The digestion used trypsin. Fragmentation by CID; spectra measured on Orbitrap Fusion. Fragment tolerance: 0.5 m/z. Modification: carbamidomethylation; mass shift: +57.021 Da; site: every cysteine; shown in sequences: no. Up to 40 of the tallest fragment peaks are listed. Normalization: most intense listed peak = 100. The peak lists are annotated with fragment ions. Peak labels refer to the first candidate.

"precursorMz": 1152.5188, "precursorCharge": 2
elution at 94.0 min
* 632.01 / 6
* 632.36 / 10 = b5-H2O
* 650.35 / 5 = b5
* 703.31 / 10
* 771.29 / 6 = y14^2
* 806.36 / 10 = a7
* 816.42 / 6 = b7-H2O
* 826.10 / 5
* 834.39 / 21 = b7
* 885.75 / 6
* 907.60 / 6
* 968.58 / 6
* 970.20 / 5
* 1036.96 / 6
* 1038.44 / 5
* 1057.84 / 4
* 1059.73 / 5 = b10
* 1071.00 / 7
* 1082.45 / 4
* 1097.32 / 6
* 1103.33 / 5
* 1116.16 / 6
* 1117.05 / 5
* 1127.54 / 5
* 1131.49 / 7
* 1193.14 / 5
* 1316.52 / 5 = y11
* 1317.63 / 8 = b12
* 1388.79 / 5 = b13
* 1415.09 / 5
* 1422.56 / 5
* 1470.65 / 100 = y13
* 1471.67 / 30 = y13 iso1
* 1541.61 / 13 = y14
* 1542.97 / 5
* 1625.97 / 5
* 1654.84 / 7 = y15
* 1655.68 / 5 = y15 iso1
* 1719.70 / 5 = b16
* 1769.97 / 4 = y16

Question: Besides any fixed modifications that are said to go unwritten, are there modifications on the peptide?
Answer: Reportable modification: yes; oxidation on M14 and oxidation on M18.

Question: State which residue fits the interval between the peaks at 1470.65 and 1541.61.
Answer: Here the gap is 70.96, a match for alanine (A) with its residue mass of 71.04.

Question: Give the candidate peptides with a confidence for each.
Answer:
* ELEYDLAPGAEEAM[Oxidation]LAYM[Oxidation]QK (confidence 0.99)

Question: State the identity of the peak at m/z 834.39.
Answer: m/z 834.39 corresponds to b7, i.e. the first 7 residues (ELEYDLA), charge 1+.

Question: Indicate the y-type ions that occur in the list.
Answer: y11, y13, y14, y15 and y16.